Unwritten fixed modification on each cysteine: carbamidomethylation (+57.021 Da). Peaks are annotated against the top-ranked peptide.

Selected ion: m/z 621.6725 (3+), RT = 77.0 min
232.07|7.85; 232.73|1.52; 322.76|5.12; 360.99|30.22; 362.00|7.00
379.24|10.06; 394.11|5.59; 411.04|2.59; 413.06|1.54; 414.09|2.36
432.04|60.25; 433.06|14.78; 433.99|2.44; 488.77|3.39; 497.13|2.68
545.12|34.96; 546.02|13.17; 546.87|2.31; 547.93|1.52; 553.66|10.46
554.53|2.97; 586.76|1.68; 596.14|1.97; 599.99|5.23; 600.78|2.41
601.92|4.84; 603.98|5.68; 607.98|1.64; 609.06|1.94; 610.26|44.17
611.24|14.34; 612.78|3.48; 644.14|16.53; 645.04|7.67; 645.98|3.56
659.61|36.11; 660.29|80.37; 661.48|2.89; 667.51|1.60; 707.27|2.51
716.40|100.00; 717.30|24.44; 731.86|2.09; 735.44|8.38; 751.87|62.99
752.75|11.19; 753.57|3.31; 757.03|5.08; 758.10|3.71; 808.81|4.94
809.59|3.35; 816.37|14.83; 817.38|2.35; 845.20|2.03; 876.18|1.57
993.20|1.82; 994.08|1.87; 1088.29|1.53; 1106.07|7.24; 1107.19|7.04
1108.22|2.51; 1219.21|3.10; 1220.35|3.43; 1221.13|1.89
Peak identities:
232.07 y2
360.99 y3
432.04 y4
545.12 y5
644.14 y6
322.76 y6++
379.24 y7++
735.44 y14++
808.81 y15++
394.11 b3
993.20 b9
497.13 b9++
553.66 b10++
610.26 b11++
660.29 b12++
716.40 b13++
751.87 b14++
816.37 b15++
414.09 y4-H2O
707.27 b13-H2O++
362.00 y3 iso1
433.06 y4 iso1
546.02 y5 iso1
645.04 y6 iso1
Sequence: FVFPETNTGIIVLAEGR
Confidence in the match: very strong
Elemental formula: C86H135N21O25 | Error: +1.0 ppm | Residues whose order the peaks leave open: F1-V2, P4-G9, G16-R17

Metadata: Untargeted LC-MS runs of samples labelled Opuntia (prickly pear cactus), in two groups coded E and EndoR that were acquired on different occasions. Digestion was done with trypsin. Ion dissociation was performed by CID. Fragment tolerance: 0.5 m/z.